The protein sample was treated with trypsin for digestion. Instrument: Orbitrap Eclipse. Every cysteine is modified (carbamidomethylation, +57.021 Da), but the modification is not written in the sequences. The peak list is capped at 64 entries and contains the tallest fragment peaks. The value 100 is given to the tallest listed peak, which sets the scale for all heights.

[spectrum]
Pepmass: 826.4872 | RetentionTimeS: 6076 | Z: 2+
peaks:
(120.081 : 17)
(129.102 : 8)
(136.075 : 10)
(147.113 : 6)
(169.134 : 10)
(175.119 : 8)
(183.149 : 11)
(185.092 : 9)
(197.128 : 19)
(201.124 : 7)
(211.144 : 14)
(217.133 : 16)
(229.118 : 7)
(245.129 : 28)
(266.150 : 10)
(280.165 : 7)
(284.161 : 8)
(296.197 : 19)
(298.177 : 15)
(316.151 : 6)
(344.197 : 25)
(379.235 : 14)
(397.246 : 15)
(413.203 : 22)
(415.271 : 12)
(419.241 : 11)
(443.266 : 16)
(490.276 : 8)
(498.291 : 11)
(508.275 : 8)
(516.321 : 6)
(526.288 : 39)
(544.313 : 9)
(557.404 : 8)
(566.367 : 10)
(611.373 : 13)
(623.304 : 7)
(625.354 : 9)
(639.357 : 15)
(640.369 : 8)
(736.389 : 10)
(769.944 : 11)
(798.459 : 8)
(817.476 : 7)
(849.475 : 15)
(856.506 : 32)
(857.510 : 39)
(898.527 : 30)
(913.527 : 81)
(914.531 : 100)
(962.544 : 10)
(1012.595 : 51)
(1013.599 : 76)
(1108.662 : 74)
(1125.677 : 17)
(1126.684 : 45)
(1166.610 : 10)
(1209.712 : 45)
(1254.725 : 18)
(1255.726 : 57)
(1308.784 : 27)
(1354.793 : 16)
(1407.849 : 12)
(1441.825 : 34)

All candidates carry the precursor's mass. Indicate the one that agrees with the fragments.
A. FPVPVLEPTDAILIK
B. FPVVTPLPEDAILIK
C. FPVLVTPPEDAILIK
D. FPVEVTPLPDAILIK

B (FPVVTPLPEDAILIK).

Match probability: 99%
Peaks accounted for:
1108.662  y10
1209.712  y11
898.527  y8
245.129  b2
1308.784  y12
344.197  b3
296.197  PVV internal
120.081  imm F
217.133  a2
443.266  b4
415.271  a4
1407.849  y13
1166.610  b11
962.544  b9-18
544.313  b5
129.102  y1-18
557.404  y5
623.304  PLPEDA internal
817.476  parent-18^2
147.113  y1
516.321  a5
Further peaks fit a co-eluting peptide: LPSVEIVGPGVLAPFR/2 at m/z 825.99, with y1 175.119, b2 211.144, b3 298.177, b4 397.246, y3 419.241, y4 490.276, b5 526.288, y8 856.506, y9 913.527, y10 1012.595, y11 1125.677, y12 1254.725